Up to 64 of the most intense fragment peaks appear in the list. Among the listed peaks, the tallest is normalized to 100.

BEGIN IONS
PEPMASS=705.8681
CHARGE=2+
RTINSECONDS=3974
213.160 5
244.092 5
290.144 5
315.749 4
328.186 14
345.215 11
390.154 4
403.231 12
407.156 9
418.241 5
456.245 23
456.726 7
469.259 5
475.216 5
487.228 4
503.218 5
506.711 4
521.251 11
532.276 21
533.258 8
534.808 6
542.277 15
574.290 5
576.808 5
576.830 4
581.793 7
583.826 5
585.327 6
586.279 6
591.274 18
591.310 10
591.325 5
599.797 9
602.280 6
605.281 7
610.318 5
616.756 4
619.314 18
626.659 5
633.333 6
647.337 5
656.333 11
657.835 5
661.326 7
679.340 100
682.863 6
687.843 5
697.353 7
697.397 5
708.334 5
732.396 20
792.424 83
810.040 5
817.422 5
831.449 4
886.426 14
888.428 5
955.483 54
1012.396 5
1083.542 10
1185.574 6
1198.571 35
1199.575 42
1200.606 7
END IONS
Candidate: VLDQYIFELS(+27.99)R (very likely)
Mass error: +1.8 ppm; Intensity explained: 71%; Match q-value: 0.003; Residues whose order the peaks leave open: S10-R11
Fragment assignments: 213.160 b2, 244.092 internal DQ, 290.144 y2, 328.186 b3, 403.231 y3, 407.156 internal DQY, 456.245 b4, 532.276 y4, 542.277 y8(2+), 591.274 y9-NH3(2+), 591.310 a5, 599.797 y9(2+), 602.280 b5-NH3, 619.314 b5, 647.337 y10-H2O(2+), 656.333 y10(2+), 661.326 y5-H2O, 679.340 y5, 697.353 p-NH3(2+), 732.396 b6, 792.424 y6, 955.483 y7, 1083.542 y8, 1198.571 y9, 1199.575 y9 isotope

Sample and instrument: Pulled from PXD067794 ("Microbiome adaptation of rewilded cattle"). The biological source of the sample is Bos taurus. The peptides come from proteins digested with trypsin. Acquisition was done on timsTOF Pro.